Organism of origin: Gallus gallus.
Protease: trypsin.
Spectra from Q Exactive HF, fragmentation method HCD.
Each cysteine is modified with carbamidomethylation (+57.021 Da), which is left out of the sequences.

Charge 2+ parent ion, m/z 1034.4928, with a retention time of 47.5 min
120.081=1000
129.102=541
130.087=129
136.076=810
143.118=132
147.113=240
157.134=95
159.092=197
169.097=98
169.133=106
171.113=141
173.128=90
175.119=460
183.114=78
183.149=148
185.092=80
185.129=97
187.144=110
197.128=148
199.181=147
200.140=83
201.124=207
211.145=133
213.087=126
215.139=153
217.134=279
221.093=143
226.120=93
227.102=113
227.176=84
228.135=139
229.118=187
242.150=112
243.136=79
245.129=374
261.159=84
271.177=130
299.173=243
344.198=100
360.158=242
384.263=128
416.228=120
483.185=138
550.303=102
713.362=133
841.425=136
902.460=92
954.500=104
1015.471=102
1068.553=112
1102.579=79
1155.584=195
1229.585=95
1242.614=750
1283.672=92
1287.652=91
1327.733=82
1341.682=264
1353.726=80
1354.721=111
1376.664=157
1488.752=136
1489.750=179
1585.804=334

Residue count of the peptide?
Residues: 17.

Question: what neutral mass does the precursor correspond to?
2066.971 Da, i.e. (m/z − 1.00728) × 2.

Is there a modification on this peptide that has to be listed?
The answer is no.

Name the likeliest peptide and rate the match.
YGFDPFVSSNIQYFLDR
Certainty: very strong, 99%
Runners-up: none found

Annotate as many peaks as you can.
120.081 imm F | 136.076 imm Y | 1242.614 y10 | 175.119 y1 | 245.129 int PF | 1585.804 y13 | 217.134 int PF-CO | 1341.682 y11 | 360.158 int FDP | 201.124 int LD-CO | 1155.584 y9 | 229.118 int LD | 1489.750 y12 isotope | 221.093 b2 | 228.135 int NI | 483.185 b4 | 841.425 y6 | 1488.752 y12 | 713.362 y5 | 213.087 int DP | 242.150 int IQ | 1068.553 y8 | 954.500 y7 | 550.303 y4 | 344.198 int PFV | 261.159 int FL | 200.140 int NI-CO | 185.092 int DP-CO

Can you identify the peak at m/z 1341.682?
That peak, m/z 1341.682, is y11: the last 11 residues (VSSNIQYFLDR), charge 1+.

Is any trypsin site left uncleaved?
There are none.